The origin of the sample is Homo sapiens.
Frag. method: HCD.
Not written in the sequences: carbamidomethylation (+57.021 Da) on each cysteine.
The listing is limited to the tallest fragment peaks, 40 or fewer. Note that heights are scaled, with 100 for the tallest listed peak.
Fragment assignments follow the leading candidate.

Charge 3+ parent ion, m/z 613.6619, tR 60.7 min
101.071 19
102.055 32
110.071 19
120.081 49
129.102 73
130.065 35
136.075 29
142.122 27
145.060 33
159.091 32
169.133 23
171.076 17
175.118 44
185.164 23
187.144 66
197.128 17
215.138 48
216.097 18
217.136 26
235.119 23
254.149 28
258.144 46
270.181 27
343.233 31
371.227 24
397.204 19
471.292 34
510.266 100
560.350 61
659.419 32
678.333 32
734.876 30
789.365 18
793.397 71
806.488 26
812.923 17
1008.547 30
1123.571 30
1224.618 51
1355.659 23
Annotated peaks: 175.12 (y1 +R), 560.35 (y5), 659.42 (y6 +V), 806.49 (y7 +F), 1008.55 (y9 +SD), 1123.57 (y10 +D), 1224.62 (y11 +T), 1355.66 (y12 +M), 678.33 (y12++), 734.88 (y13++ +L), 812.92 (y15++ +GV), 215.14 (b2 +IT), 371.23 (b4 +GV), 197.13 (b2-H2O), 254.15 (b3-H2O), 187.14 (a2), 343.23 (a4), 258.14 (int TGV), 270.18 (int GVL), 120.08 (Imm-F)
Proposed sequence: ITGVLMTDSDFVSAVKR (prob. 99%)
Mods: none | Calculated mass: 1837.9608 Da | Matched intensity: 51% | Cleavages seen: 10 of 16 | Protein match: A-kinase anchor protein 4 (AKAP4, Q5JQC9) | Position in protein: 393-409 | Residues the ladder does not order: I1-T2, G3-V4, S9-D10, S13-K16